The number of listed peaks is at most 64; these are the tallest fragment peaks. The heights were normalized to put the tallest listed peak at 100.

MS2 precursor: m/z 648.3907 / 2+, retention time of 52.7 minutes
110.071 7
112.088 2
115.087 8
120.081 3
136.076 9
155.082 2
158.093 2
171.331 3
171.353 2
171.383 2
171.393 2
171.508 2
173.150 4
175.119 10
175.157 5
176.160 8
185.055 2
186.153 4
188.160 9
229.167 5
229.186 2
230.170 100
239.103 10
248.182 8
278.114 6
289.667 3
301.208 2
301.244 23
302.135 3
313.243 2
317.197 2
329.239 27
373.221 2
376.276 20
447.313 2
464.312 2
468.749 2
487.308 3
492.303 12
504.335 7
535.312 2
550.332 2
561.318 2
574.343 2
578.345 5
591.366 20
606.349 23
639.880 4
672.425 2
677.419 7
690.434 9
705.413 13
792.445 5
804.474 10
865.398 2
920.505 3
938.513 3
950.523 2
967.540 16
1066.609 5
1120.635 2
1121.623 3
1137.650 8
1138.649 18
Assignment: (tmt)-VYNVSQK(tmt), near certain
PTMs: a TMT 6/10/11-plex tag on the N-terminus and a TMT 6/10/11-plex tag on K7; Intensity explained: 67%; Protein match: Ceramide-1-phosphate transfer protein (CPTP, Q5TA50); Taxon: Homo sapiens; Measured neutral mass: 1294.767 Da; Residues whose order the peaks leave open: none
Peaks accounted for: immonium Y at 136.076, cleaved tag at 230.170, internal-YN at 278.114, a1 at 301.244, b1 at 329.239, y1 at 376.276, a2 at 464.312, y2-NH3 at 487.308, b2 at 492.303, y2 at 504.335, y3-NH3 at 574.343, a3 at 578.345, y3 at 591.366, b3 at 606.349, parent-NH3²⁺ at 639.880, y4-H2O at 672.425, a4 at 677.419, y4 at 690.434, b4 at 705.413, b5 at 792.445, y5 at 804.474, b6 at 920.505, y6-NH3 at 950.523, y6 at 967.540

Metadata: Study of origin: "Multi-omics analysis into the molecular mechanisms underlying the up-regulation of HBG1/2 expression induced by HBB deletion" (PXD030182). The sample was sourced from Homo sapiens. The sample: strain: HUDEP2; material: cells; mixed conditions: wild type and HBB knockout. Proteins were digested with trypsin. Peptides were fragmented with HCD and the spectra were recorded on LTQ Orbitrap.